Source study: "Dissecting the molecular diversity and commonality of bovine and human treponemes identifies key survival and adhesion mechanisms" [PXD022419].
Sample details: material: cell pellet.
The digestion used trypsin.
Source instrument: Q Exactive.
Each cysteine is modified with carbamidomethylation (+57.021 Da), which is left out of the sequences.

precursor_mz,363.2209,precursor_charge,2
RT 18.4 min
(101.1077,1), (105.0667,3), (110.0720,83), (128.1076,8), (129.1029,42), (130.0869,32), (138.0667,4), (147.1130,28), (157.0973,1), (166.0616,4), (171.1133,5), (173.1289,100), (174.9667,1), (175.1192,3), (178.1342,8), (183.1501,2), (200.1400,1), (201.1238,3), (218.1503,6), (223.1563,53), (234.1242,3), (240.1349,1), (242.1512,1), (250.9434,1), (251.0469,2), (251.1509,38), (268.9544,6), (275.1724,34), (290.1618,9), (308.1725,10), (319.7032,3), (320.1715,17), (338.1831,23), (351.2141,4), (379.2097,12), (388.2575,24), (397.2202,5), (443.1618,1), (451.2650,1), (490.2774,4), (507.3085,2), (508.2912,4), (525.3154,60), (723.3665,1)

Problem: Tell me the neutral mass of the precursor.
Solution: With 1.00728 as the proton mass, (m/z − 1.00728) × 2 = 724.427 Da.

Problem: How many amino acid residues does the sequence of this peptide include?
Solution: Residue count: 7.

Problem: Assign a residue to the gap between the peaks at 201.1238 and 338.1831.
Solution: Subtraction gives 137.0593, which matches the residue mass of histidine (H) (137.0589).

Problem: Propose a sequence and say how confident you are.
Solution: SIHIGAK 0.99

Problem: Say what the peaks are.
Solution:
101.11 Imm-K
110.07 Imm-H
129.10 y(1)-H2O
130.09 y(1)-NH3
147.11 y(1)
171.11 internal-IG
173.13 a(2)
200.14 y(2)-H2O
201.12 b(2)
218.15 y(2)
223.16 internal-IH-CO
242.15 internal-IGA
251.15 internal-IH
275.17 y(3)
308.17 internal-HIG
319.70 y(6)^2
320.17 b(3)-H2O
338.18 b(3)
379.21 internal-HIGA
388.26 y(4)
451.27 b(4)
490.28 b(5)-H2O
508.29 b(5)
525.32 y(5)

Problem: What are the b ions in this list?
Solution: b2, b3, b4 and b5.

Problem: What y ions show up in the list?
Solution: y1, y2, y3, y4, y5 and y6.

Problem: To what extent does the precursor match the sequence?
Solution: Error +5.6 ppm vs. calculated m/z 363.2189.